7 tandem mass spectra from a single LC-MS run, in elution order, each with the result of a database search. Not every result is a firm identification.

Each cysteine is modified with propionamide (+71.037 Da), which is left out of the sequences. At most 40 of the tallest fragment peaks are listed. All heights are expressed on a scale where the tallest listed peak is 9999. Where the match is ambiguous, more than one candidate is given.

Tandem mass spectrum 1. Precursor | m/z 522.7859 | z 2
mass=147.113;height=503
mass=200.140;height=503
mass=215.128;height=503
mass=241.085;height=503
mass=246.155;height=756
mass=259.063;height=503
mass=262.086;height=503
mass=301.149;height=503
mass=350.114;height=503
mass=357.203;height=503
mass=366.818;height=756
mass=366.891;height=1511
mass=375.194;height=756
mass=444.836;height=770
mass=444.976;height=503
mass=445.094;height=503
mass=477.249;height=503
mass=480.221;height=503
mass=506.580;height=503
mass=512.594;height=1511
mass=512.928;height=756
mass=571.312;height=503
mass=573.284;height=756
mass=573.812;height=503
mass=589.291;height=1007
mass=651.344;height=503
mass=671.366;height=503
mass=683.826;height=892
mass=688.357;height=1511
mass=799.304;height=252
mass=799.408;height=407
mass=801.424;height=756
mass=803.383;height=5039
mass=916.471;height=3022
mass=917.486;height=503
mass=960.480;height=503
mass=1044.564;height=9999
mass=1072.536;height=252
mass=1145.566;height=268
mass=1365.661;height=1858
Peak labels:
246.155	y2 +AR
375.194	y3 +E
589.291	y5 +VD
688.357	y6 +V
803.383	y7 +D
916.471	y8 +I
799.408	b7
1044.564	precursor
Sequence: KIDVVDEAR [probable]
Mods: none
Calculated monoisotopic mass: 1043.5611 Da
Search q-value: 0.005
Measured neutral mass: 1043.557 Da

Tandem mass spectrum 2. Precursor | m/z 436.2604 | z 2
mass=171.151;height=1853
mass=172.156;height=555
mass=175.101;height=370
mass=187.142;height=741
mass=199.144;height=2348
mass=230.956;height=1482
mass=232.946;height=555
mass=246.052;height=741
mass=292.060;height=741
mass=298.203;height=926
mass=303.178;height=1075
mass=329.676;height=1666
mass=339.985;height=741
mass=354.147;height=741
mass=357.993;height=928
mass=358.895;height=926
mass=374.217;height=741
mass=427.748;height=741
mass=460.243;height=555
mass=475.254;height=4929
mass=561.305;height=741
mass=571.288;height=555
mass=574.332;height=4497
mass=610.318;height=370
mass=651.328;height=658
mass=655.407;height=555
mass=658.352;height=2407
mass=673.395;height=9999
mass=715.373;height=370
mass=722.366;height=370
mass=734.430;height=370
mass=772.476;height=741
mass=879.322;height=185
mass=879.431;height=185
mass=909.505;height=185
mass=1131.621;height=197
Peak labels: none
Sequence: no confident match
Measured neutral mass: 870.506 Da

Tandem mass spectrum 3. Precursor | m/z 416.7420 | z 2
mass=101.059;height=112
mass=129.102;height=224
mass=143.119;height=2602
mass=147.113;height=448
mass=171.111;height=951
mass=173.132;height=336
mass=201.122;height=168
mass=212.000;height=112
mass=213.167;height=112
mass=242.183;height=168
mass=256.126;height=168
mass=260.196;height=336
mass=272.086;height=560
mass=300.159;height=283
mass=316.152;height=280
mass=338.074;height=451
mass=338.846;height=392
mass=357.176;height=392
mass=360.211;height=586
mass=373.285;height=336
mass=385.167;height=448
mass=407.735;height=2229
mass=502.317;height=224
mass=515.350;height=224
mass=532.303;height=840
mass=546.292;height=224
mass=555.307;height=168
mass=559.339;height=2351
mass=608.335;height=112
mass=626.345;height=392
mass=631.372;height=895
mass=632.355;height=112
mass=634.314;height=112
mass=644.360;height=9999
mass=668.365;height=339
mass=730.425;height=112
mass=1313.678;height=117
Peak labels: none
Sequence: unassigned
Measured neutral mass: 831.469 Da

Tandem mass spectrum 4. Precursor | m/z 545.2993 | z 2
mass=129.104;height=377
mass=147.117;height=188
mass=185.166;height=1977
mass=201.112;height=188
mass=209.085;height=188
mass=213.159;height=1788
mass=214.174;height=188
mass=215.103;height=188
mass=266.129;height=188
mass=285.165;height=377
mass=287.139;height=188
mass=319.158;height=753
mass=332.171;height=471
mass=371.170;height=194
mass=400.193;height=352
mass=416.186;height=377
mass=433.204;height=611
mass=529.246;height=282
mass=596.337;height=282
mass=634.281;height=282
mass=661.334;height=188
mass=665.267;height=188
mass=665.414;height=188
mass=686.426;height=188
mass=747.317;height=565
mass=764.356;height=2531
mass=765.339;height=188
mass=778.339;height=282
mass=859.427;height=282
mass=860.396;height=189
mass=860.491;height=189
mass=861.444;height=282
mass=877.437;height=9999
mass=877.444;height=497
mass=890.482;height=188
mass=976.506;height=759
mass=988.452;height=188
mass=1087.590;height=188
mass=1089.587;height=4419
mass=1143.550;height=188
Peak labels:
433.204	y3 +EER
764.356	y6 +TMV
877.444	y7 +I
976.506	y8 +V
213.159	b2 +IV
287.139	y2-NH3
859.427	y7-H2O
185.166	a2
Sequence: IVITMVEER [favoured]
Measured neutral mass: 1088.584 Da

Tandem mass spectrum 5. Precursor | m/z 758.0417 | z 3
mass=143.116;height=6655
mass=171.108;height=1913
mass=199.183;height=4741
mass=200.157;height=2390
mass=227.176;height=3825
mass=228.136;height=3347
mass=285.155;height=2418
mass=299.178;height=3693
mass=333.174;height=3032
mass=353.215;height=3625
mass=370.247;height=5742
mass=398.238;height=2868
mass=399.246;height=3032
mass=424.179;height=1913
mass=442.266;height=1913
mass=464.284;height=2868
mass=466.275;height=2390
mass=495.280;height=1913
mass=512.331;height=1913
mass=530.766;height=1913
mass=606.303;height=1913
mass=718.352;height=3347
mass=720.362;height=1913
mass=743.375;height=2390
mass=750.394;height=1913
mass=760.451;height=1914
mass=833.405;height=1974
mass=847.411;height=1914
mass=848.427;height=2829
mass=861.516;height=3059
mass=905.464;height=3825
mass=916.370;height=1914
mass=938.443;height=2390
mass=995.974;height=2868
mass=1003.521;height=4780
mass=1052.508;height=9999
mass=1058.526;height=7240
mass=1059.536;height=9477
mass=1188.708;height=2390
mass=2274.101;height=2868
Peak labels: none
Sequence: not identified
Measured neutral mass: 2271.103 Da

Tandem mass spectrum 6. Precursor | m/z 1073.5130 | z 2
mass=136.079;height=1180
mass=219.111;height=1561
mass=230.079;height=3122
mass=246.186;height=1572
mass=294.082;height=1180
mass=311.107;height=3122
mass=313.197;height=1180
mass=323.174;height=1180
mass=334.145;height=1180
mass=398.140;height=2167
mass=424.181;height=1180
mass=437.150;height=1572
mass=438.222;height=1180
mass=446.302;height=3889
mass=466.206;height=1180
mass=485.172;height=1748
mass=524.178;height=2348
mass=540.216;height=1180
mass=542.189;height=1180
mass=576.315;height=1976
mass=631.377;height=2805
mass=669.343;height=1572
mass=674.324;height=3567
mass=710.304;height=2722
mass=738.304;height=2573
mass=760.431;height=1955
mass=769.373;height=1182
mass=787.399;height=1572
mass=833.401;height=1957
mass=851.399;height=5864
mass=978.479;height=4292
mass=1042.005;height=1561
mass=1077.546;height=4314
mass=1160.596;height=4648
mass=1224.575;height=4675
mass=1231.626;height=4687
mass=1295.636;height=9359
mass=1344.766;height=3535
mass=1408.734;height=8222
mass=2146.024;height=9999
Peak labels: none
Sequence: unassigned
Measured neutral mass: 2145.011 Da

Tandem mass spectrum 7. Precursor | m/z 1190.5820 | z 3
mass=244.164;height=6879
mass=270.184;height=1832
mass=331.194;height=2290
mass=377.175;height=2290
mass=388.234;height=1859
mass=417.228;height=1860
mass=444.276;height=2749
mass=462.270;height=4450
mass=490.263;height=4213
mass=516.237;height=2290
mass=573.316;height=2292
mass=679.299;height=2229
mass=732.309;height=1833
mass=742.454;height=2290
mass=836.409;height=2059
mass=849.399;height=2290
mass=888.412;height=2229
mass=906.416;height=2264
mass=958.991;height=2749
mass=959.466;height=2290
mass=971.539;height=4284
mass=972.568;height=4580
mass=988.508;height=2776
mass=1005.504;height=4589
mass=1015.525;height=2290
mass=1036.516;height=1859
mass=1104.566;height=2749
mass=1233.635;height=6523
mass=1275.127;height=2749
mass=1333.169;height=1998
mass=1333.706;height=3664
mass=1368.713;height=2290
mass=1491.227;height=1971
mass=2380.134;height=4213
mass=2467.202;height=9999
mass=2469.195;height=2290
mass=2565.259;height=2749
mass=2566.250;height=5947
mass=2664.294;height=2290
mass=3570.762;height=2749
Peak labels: none
Sequence: no peptide assigned
Measured neutral mass: 3568.724 Da

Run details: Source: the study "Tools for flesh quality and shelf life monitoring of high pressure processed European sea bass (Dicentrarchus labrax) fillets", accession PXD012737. Origin (species): Dicentrarchus labrax. Myofibrillar (Tris/DTT/SDS) or sarcoplasmic (Tris) muscle extracts, acrylamide alkylation, short-GeLC in-gel trypsin digestion, C18 cleanup; nanoLC ChromXP C18 45 min gradient, TripleTOF 5600, IDA library of pooled mixture then SWATH per pool. The sample: run type: pooled QC. Digestion was done with trypsin. MS instrument: TripleTOF 5600.